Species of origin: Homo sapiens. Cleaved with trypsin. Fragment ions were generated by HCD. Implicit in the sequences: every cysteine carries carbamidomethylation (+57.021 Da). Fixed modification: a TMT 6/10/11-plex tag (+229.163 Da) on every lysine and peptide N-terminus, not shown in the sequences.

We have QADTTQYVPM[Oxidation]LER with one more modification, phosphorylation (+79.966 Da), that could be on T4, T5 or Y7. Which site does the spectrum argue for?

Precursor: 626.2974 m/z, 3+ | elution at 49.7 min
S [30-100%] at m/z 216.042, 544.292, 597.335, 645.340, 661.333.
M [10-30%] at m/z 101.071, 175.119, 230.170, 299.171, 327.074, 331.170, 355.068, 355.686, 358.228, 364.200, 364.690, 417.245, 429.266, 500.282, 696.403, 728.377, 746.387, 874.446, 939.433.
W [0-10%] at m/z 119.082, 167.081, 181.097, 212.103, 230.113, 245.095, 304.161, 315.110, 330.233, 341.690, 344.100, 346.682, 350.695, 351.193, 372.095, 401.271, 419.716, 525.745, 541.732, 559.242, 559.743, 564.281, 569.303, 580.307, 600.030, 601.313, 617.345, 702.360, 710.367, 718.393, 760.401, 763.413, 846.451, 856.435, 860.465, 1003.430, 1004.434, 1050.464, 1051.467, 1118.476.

Modification at Y7 explains b5 at 746.387, b6 at 874.446 and y7 at 1003.430; modification at T5 does not. What is seen for b4 at 645.340, b5 at 746.387 and b6 at 874.446 fits Y7 and does not fit T4. So it is Y7: QADTTQY[Phospho]VPM[Oxidation]LER.

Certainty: confident, 99%
Marked peaks: 597.335 y5-CH4SO, 544.292 b3, 216.042 immonium Y(ph), 661.333 y5, 645.340 b4, 175.119 y1, 358.228 b1, 874.446 b6, 429.266 b2, 331.170 y5^2, 746.387 b5, 939.433 y7-CH4SO, 728.377 b5-H2O, 696.403 y6-CH4SO, 230.170 cleaved tag, 101.071 immonium Q, 417.245 y3, 299.171 y5-CH4SO^2, 500.282 y4-CH4SO, 372.095 internal QY[Phospho], 304.161 y2, 1004.434 y7+i, 760.401 y6, 245.095 internal PM[Oxidation], 1003.430 y7, 230.113 internal TQ, 330.233 a1, 344.100 internal QY[Phospho]-CO, 856.435 b6-H2O, 718.393 a5, 564.281 y4, 617.345 a4, 212.103 internal TQ-H2O, 401.271 a2, 846.451 a6